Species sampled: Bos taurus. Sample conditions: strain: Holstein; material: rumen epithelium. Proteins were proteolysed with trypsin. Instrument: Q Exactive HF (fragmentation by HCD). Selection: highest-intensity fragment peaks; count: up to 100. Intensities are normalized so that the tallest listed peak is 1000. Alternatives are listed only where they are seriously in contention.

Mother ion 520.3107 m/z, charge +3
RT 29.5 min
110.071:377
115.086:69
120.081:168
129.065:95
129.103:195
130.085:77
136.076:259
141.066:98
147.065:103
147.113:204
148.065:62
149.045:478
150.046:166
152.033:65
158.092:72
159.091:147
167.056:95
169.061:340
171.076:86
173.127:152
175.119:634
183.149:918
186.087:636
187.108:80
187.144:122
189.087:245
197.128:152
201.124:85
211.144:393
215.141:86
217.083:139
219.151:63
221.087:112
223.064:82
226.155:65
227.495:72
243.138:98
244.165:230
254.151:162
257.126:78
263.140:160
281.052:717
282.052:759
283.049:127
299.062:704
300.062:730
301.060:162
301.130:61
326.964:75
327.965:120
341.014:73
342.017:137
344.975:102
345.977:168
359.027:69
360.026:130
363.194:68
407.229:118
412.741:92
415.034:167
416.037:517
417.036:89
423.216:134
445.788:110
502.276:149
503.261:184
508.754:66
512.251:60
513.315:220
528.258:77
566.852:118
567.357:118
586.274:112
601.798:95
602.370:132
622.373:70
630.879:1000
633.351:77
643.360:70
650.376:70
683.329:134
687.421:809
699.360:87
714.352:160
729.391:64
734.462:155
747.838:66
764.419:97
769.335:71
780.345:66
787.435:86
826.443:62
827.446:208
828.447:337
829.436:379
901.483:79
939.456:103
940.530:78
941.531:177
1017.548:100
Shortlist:
1. GQLGALERPVLIHR (prob. 0.99)
PTMs: none
Theoretical neutral mass: 1557.9103 Da
Mass error: -0.0 ppm
Explained intensity: 24%
Bond coverage: 7 of 13
Residues whose order the peaks leave open: G1-Q2, L6-E7, P9-H13
Assignments: 110.071 (Imm-H); 158.092 (a2); 169.061 (b2-NH3); 175.119 (y1); 186.087 (b2); 445.788 (y7++); 566.852 (y9++); 567.357 (y9++ iso1); 602.370 (y10++); 622.373 (y11-NH3++); 630.879 (y11++); 687.421 (y12++); 734.462 (y6)